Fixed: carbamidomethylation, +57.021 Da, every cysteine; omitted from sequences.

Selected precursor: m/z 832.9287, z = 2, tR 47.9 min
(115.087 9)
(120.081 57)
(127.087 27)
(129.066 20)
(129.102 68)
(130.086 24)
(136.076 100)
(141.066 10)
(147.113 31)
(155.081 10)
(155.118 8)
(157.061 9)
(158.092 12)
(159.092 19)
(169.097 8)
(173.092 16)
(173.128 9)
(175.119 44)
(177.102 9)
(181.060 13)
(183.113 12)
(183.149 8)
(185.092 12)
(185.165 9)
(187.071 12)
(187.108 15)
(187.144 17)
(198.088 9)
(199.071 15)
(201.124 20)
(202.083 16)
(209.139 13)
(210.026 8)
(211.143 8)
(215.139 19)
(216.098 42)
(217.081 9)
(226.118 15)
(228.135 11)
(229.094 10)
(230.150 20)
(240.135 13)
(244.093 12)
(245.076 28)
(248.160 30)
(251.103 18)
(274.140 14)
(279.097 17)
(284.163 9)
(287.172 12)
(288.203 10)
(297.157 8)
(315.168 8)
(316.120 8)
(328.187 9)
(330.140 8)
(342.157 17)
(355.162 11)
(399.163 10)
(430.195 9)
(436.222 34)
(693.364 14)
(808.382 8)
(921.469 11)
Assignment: TNNSLTIIDSGIGMTK
Conf.: 85%
Molecular formula: C69H121N19O26S; Theoretical neutral mass: 1663.8451 Da; Error: -1.3 ppm; Observed mass: 1663.843 Da; Residues whose order the peaks leave open: T1-N2, S4-I7, S10-I12, G13-M14
Peak assignments:
147.11 → y1 +K
248.16 → y2 +T
436.22 → y4 +GM
693.36 → y7 +SGI
808.38 → y8 +D
921.47 → y9 +I
216.10 → b2 +TN
330.14 → b3 +N
129.10 → y1-H2O
130.09 → y1-NH3
230.15 → y2-H2O
198.09 → b2-H2O
199.07 → b2-NH3
399.16 → b4-H2O
228.14 → GIG internal
297.16 → NSL-H2O internal
315.17 → NSL internal

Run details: The sample was digested using trypsin. Fragmented using HCD.